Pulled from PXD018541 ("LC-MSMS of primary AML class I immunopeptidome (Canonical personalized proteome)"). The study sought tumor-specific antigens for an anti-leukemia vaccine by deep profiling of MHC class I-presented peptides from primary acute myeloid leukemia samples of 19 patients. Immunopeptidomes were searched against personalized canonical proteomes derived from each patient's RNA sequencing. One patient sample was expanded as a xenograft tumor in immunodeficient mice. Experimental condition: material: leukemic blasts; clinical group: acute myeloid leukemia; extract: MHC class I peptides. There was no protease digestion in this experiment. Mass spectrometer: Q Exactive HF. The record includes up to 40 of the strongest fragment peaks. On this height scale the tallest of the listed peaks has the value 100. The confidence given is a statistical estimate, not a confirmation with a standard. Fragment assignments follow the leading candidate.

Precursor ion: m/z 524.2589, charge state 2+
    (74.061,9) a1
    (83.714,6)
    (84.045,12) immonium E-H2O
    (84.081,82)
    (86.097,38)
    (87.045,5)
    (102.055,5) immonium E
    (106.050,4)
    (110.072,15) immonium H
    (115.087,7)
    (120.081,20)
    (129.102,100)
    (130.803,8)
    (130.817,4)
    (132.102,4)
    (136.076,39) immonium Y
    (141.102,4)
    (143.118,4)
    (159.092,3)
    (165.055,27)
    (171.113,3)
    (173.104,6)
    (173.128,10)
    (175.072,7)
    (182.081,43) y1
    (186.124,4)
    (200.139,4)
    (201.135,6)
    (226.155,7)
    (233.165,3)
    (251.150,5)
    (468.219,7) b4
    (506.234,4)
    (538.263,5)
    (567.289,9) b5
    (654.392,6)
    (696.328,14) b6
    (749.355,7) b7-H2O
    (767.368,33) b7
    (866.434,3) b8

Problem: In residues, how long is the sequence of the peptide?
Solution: Length: 9 residues.

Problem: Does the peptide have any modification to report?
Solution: No, none to report.

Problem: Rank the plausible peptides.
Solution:
1. TQTHVEAVY (99%)

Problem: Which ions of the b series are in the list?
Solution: b4, b5, b6, b7 and b8.

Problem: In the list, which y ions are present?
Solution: y1.